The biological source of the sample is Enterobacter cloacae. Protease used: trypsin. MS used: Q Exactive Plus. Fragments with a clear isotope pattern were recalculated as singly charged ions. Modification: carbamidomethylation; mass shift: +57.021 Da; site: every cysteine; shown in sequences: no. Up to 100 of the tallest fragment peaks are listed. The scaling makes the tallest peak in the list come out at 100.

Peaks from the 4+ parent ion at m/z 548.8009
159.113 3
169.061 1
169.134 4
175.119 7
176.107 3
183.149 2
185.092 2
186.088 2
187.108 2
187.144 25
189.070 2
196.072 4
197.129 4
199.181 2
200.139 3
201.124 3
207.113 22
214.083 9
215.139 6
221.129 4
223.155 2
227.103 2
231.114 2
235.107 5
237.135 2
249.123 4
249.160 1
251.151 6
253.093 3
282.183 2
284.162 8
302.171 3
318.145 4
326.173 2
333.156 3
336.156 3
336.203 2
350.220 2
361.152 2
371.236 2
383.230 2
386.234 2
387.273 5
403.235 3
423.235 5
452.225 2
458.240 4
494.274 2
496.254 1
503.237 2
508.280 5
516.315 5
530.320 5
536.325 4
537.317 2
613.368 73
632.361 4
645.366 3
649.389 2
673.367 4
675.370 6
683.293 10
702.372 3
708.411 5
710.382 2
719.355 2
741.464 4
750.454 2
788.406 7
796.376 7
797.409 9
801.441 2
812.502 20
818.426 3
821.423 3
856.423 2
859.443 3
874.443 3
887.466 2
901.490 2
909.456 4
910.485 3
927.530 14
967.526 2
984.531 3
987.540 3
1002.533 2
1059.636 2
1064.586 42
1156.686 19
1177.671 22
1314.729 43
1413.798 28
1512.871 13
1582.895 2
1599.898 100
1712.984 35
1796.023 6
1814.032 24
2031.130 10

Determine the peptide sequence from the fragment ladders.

Precursor record: m/z 548.8009 | charge 4+ | neutral mass 2191.174 Da.

Series: y; read from: C-terminus; start: water plus a proton (19.018):
y1 175.119: +156.101 = R
y3 387.273: +212.154 = tentatively L/I + V, order unknown
y4 516.315: +129.042 = E
y5 613.368: +97.053 = P
y6 741.464: +128.096 = K
y7 812.502: +71.038 = A
y8 927.530: +115.028 = D
y9 1064.586: +137.056 = H
y10 1177.671: +113.085 = L/I
y11 1314.729: +137.058 = H
y12 1413.798: +99.069 = V
y13 1512.871: +99.073 = V
y14 1599.898: +87.027 = S
y15 1712.984: +113.086 = L/I
y16 1814.032: +101.048 = T
Step from the last y ion to MH+: 378.15 = a gap, not read here

Reading, N- to C-terminus: {378.15}TLSVVHLHDAKPE{212.154}R (unresolved stretches are given as masses). Each L may be isoleucine.

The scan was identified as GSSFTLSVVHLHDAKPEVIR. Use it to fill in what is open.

GSSF weighs 378.154, for the gap of 378.15.
VI weighs 212.152, for the gap of 212.154.
Whole peptide: calculated 2191.175 Da, measured 2191.174.

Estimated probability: 99%
Peaks accounted for: 175.119 is y1 +R; 387.273 is y3 +VI; 516.315 is y4 +E; 613.368 is y5 +P; 741.464 is y6 +K; 371.236 is y6++; 812.502 is y7 +A; 927.530 is y8 +D; 1064.586 is y9 +H; 1177.671 is y10 +L; 1314.729 is y11 +H; 1413.798 is y12 +V; 1512.871 is y13 +V; 1599.898 is y14 +S; 1712.984 is y15 +L; 1814.032 is y16 +T; 673.367 is b19+++; 1796.023 is y16-H2O; 214.083 is b3-H2O; 361.152 is b4-H2O; 159.113 is int(SV-CO); 187.108 is int(SV); 187.144 is int(TL-CO); 197.129 is int(TL-H2O); 200.139 is int(AK); 201.124 is int(LS); 207.113 is int(SF-CO); 215.139 is int(TL); 221.129 is int(FT-CO); 223.155 is int(HL-CO); 227.103 is int(PE); 231.114 is int(FT-H2O); 235.107 is int(SF); 237.135 is int(VH); 249.123 is int(FT); 251.151 is int(HL); 253.093 is int(HD); 284.162 is int(TLS-H2O); 302.171 is int(TLS); 318.145 is int(SFT-H2O); 326.173 is int(PEV); 336.156 is int(SFT); 336.203 is int(VVH); 350.220 is int(VHL); 423.235 is int(SVVH); 452.225 is int(HDAK); 503.237 is int(HLHD)